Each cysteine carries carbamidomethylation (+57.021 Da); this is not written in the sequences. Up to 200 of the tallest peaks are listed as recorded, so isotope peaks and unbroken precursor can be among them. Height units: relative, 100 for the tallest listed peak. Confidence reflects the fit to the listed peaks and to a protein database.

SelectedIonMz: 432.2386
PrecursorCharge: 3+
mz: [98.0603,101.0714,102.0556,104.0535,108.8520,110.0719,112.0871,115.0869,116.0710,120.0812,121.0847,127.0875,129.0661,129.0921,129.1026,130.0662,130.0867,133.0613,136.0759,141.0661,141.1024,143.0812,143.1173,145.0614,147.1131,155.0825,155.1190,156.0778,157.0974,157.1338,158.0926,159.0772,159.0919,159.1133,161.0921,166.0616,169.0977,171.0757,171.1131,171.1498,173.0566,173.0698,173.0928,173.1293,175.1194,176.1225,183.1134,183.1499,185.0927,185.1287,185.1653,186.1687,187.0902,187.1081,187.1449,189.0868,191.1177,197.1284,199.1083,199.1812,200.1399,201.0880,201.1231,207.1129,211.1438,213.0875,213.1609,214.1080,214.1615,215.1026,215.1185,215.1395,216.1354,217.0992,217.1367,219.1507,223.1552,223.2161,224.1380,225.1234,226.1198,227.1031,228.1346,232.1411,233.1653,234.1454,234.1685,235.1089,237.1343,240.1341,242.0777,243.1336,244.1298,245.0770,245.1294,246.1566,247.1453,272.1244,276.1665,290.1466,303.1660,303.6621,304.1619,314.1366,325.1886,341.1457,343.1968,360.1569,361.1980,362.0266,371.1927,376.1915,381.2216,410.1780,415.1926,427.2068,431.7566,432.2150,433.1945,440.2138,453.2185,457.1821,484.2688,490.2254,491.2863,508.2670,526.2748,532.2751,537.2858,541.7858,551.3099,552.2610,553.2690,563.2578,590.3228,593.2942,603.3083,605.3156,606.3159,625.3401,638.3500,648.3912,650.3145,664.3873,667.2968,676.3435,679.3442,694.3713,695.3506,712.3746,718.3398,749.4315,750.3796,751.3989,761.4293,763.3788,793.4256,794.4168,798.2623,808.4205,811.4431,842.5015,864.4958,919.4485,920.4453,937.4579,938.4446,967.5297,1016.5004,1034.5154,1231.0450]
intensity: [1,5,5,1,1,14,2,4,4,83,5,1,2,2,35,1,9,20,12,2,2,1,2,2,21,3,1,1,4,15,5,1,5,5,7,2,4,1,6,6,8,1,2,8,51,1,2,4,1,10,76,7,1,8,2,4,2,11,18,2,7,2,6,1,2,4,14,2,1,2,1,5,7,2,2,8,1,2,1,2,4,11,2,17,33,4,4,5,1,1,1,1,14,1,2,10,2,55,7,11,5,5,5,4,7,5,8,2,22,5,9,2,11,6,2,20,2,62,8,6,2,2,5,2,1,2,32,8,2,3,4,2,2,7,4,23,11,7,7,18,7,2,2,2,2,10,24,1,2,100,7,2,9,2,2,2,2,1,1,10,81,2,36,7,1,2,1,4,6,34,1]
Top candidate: IVDGVVSVVHDR - fairly high
PTMs: none
Error: -7.8 ppm
Share of listed intensity explained: 35%
Bond coverage: 9 of 11
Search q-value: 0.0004
Source protein: TATA-binding protein interacting (TIP20) domain-containing protein (SMACR_07972, A0A8S8ZMD9)
Residues: 628-639
Protein's organism: Sordaria macrospora
Precursor neutral mass: 1293.694 Da
Residues whose order the peaks leave open: I1-V2, G4-V5
Fragment annotation:
110.0719 → imm. H
112.0871 → imm. R-NH3
158.0926 → y1-NH3
175.1194 → y1
176.1225 → y1 M+1
185.1653 → a2
186.1687 → a2 M+1
213.1609 → b2
214.1080 → y3 2+
272.1244 → VDG internal
290.1466 → y2
343.1968 → GVVS internal
371.1927 → VDGV internal
410.1780 → y3-NH3
427.2068 → y3
508.2670 → y4-H2O
526.2748 → y4
541.7858 → y10 2+
625.3401 → y5
694.3713 → y6-H2O
695.3506 → y6-NH3
712.3746 → y6
793.4256 → y7-H2O
794.4168 → y7-NH3
811.4431 → y7
967.5297 → y9

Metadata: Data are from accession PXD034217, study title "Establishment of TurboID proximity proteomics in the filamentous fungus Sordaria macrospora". Organism: Sordaria macrospora. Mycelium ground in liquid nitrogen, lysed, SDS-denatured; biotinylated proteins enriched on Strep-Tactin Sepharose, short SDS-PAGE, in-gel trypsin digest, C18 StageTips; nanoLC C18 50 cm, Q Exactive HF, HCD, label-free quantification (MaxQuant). Sample details: material: mycelium; medium: Sordaria Westergaard's medium with 50 nM biotin and 40 mg/L arginine; time: 4 days growth; treatment: biotin boost 10 µM, 30 min; extract: biotin affinity purification (Strep-Tactin). Cleavage enzyme: trypsin. For these measurements the instrument was Q Exactive HF. Fragment m/z values are singly charged equivalents where a charge could be assigned, and as recorded otherwise.